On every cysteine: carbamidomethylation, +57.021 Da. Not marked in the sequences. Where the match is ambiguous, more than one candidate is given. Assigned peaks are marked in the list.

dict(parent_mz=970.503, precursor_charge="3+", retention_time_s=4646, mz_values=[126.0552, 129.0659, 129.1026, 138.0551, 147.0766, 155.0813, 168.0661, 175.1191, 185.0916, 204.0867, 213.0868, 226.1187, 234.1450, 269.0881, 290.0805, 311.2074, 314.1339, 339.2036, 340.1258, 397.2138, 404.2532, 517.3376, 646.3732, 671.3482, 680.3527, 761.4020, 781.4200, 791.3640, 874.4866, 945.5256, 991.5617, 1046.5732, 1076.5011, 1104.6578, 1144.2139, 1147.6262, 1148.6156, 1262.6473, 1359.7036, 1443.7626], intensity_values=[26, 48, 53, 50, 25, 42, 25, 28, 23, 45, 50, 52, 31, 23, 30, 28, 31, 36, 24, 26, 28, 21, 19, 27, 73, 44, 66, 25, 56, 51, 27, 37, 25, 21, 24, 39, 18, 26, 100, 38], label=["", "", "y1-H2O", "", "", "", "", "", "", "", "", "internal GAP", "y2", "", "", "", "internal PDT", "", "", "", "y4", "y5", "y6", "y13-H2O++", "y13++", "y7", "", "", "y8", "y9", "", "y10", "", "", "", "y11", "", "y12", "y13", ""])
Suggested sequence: (ac)-GQILTMANPIIGNGGAPDTTALDELGLSK 90%
Calculated monoisotopic mass: 2908.4852 Da
Share of listed intensity explained: 47%
Backbone bonds with an ion: 11 of 28
Taxon: Homo sapiens
Measured neutral mass: 2908.487 Da
Residues whose order the peaks leave open: G1-A16, G26-L27, S28-K29

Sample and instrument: Origin (species): Homo sapiens. The peptides come from proteins digested with trypsin. Fragmented using HCD.